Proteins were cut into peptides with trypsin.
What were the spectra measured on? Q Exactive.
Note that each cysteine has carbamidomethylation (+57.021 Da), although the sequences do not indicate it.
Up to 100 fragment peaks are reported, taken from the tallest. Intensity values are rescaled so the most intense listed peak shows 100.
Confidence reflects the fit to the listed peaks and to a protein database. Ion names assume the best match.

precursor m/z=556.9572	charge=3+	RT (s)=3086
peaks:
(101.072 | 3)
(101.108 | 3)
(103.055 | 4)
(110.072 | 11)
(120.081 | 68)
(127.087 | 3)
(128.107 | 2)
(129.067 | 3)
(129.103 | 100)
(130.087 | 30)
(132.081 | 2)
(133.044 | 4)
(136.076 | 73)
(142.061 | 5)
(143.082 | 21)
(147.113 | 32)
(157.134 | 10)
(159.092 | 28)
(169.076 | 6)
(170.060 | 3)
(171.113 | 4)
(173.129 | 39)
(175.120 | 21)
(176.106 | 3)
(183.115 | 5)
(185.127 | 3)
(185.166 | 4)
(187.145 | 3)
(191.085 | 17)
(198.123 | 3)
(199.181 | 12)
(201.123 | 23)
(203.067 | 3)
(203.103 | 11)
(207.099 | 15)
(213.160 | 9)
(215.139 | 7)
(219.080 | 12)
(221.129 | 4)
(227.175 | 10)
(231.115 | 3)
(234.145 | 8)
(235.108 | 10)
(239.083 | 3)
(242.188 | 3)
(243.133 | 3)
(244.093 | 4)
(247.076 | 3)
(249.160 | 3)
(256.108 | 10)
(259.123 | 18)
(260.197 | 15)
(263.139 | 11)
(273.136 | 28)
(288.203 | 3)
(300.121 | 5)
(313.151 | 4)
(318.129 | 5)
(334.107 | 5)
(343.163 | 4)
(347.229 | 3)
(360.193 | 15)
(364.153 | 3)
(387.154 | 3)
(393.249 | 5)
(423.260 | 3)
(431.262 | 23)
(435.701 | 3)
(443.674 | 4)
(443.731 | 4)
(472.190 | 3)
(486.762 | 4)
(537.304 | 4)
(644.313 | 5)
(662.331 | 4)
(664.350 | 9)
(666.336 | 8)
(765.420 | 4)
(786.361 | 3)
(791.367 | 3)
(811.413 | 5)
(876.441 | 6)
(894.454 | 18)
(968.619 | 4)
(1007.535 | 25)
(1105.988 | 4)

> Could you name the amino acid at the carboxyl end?
The residue is lysine (K).

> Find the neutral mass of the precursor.
1667.850 Da, which is the difference m/z − 1.00728 multiplied by 3.

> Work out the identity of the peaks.
147.113 -> y1 +K; 260.197 -> y2 +L; 423.260 -> y3 +Y; 537.304 -> y4 +N; 666.336 -> y5 +E; 765.420 -> y6 +V; 894.454 -> y7 +E; 1007.535 -> y8 +L; 201.123 -> b2 +IS; 129.103 -> y1-H2O; 130.087 -> y1-NH3; 242.188 -> y2-H2O; 876.441 -> y7-H2O; 183.115 -> b2-H2O; 644.313 -> b6-H2O; 173.129 -> a2; 334.107 -> SMD internal; 343.163 -> VEN internal; 101.108 -> K immonium; 136.076 -> Y immonium

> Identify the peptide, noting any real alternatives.
ISMDSKLEVENYLK (confidence 0.99)

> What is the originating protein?
Asparagine synthetase domain-containing protein (HMPREF9195_00274, A0AA87TFI8, Treponema medium), residues 361 to 374.